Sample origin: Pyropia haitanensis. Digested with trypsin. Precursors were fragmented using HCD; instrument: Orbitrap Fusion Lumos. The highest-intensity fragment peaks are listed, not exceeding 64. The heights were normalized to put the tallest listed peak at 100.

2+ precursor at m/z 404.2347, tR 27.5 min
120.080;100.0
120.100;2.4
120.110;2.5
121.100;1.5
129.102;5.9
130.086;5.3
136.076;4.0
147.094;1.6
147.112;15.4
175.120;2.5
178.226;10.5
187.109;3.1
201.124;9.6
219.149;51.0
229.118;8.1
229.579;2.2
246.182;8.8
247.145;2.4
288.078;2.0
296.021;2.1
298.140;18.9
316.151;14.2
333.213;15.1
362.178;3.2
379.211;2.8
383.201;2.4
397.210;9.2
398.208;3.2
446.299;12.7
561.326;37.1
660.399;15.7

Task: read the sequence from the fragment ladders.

The 2+ precursor ion, m/z 404.2347, has neutral mass 806.455 Da.

y ions, from the C-terminus, starting at water plus a proton (19.018):
y1 147.112: +128.094 = K
y2 246.182: +99.070 = V
y3 333.213: +87.031 = S
y4 446.299: +113.086 = L/I
y5 561.326: +115.027 = D
y6 660.399: +99.073 = V
Last y ion to whole peptide (MH+): 147.06 = F

b fragments, read from the N-terminus, starting with one proton (1.007):
b2 247.145: +246.138 = tentatively F + V, order unknown
b3 362.178: +115.033 = D

Calculated mass 806.454 Da; matched peptide FVDLSVK. Caveat: nothing in these steps tells L from I.

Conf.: 99%
Ion assignments: {"147.112": "y(1)", "246.182": "y(2)", "333.213": "y(3)", "446.299": "y(4)", "561.326": "y(5)", "660.399": "y(6)", "247.145": "b(2)", "362.178": "b(3)", "129.102": "y(1)-H2O", "130.086": "y(1)-NH3", "219.149": "a(2)", "187.109": "internal-SV", "201.124": "internal-LS", "229.118": "internal-DL", "298.140": "internal-DLS-H2O", "316.151": "internal-DLS", "120.080": "imm F"}